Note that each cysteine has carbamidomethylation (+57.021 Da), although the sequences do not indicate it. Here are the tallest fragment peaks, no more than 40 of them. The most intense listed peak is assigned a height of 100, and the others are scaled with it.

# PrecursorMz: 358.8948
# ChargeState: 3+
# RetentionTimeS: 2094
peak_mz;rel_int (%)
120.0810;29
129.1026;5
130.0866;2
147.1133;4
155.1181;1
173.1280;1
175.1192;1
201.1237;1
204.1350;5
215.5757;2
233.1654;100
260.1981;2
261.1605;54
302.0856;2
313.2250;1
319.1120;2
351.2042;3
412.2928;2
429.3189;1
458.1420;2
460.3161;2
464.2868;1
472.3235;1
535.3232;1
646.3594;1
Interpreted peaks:
120.0810,imm F
129.1026,y1-H2O
130.0866,y1-NH3
147.1133,y1
204.1350,y2
313.2250,b3
351.2042,y3
412.2928,b4
464.2868,y4
535.3232,y5
646.3594,y6-NH3
Peptide candidates:
- KLAVQALFGK - firm
Mods: none
Chemical formula: C51H87N13O12
Cleavages seen: 7 of 9
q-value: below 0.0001
Observed mass: 1073.663 Da
Residues the ladder does not order: K1-A3

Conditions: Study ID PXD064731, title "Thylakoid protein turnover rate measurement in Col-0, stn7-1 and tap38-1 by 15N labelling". Source species: Arabidopsis thaliana. Experimental condition: strain: Col-0; genotype: wild type; treatment: 15N metabolic labelling. Enzyme: trypsin. Which instrument and fragmentation? Orbitrap Exploris 240 and HCD.